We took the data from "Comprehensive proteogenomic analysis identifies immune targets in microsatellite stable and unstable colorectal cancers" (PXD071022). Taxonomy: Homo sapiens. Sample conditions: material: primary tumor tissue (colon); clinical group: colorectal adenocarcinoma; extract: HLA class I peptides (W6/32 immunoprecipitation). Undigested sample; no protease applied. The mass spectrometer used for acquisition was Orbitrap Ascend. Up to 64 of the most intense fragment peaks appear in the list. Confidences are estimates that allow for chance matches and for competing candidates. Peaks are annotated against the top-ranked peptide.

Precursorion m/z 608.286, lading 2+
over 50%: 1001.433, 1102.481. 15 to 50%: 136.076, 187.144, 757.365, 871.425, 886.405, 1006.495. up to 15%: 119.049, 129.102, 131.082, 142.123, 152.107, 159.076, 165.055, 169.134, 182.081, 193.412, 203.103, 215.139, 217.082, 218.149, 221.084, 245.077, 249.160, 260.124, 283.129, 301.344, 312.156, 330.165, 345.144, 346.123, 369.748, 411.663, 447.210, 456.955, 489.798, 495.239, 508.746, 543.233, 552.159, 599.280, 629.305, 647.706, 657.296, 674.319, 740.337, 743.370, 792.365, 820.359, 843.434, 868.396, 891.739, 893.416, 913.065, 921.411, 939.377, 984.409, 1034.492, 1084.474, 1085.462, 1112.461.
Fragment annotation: 1001.433 y7; 1102.481 y8; 886.405 y6; 871.425 b7; 136.076 imm Y; 757.365 y5; 187.144 a2; 1006.495 a8; 182.081 y1; 1034.492 b8; 629.305 y4; 215.139 b2; 984.409 y7-NH3; 345.144 y2; 743.370 b6; 1085.462 y8-NH3; 843.434 a7; 1084.474 y8-H2O; 217.082 internal TD; 245.077 internal DE; 599.280 prec-H2O 2+; 312.156 b3-H2O; 330.165 b3; 868.396 y6-H2O; 740.337 y5-NH3; 543.233 y8-NH3 2+; 346.123 internal TDE; 508.746 b8-H2O 2+
Hits:
  ITDEQRQYY	almost certain, 99%
Mods: none
Elemental formula: C53H78N14O19
Theoretical neutral mass: 1214.5568 Da
Cleavages seen: 8 of 8
Protein: RalBP1-associated Eps domain-containing protein 1 (REPS1, Q96D71)
Protein's organism: Homo sapiens
Order taken from the database: none